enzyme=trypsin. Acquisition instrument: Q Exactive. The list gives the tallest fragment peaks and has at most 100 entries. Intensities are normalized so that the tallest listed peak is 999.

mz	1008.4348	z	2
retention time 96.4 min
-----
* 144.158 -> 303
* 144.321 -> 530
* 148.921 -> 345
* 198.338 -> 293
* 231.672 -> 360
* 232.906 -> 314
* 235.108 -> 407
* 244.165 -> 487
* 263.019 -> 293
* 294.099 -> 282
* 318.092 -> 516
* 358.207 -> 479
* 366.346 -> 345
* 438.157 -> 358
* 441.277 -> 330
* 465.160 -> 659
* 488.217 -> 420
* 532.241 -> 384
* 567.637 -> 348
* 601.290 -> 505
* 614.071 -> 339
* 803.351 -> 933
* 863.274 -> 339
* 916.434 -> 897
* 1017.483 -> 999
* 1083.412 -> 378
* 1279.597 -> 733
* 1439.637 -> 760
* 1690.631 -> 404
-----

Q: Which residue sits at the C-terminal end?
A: It is lysine (K).

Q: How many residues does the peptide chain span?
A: The peptide is 17 residues long.

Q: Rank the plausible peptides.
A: FSDDLC[+57.0215]NFTLSDNENPK (99%)

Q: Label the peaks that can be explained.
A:
235.11 b2
244.17 y2
318.09 internal SDD
358.21 y3
465.16 b4
601.29 y5
803.35 y7
916.43 y8
1017.48 y9
1083.41 b9-17

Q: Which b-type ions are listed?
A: b2 and b4.

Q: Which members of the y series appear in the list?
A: y2, y3, y5, y7, y8 and y9.

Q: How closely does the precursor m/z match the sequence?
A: Since the calculated m/z is 1008.4362, the error works out to -1.4 ppm.